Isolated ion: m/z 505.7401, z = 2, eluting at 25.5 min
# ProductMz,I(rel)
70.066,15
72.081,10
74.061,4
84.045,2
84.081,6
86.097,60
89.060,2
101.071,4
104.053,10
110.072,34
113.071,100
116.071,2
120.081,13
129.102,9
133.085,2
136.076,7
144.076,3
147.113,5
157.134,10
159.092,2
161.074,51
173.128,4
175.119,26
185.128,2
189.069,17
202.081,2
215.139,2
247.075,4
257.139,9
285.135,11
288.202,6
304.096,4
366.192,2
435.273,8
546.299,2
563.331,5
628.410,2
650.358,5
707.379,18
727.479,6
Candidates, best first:
1) GMDGSQFLR, probability 99%
Monoisotopic mass: 1009.4651 Da | Precursor mass error: +0.5 ppm | Matched intensity: 48% | Measured neutral mass: 1009.466 Da
Assigned peaks: Imm-Q-NH3 (84.05), Imm-L/I (86.10), Imm-Q (101.07), Imm-M (104.05), Imm-F (120.08), a(2) (161.07), y(1) (175.12), b(2) (189.07), int MD (247.08), y(2) (288.20), b(3) (304.10), y(3) (435.27), y(4)-NH3 (546.30), y(4) (563.33), y(5) (650.36), y(6) (707.38)

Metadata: Cleaved with trypsin. Tandem mass spectra were obtained on Q Exactive.